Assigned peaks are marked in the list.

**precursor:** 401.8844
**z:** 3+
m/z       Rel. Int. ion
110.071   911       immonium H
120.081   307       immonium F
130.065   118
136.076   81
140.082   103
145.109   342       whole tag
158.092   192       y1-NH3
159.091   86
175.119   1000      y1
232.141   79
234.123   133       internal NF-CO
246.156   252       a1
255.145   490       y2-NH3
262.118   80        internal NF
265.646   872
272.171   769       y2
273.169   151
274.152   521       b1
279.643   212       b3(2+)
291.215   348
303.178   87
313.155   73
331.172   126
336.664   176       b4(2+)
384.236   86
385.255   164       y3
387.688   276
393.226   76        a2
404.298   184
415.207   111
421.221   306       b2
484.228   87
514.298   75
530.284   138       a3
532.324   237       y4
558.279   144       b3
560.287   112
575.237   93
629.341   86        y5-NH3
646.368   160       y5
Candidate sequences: {"[iTRAQ4plex]-EFHNFIPR": "near certain, 99%"}
Chemical formula: C54[13C]3H82N15[15N]O13; Monoisotopic mass: 1202.6318 Da; Precursor mass error: -0.4 ppm; Matched intensity: 68%; Bond coverage: 7 of 7; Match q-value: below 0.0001; Protein: Transmembrane protein 135 (Tmem135, Q9CYV5); Taxon: Mus musculus; Measured neutral mass: 1202.631 Da

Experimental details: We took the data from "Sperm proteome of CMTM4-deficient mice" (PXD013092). Material from Mus musculus was analysed. Recorded for this sample: material: sperm; itraq mix: Cmtm4 knockout and wild type. Cleaved with trypsin. The instrument was Q Exactive.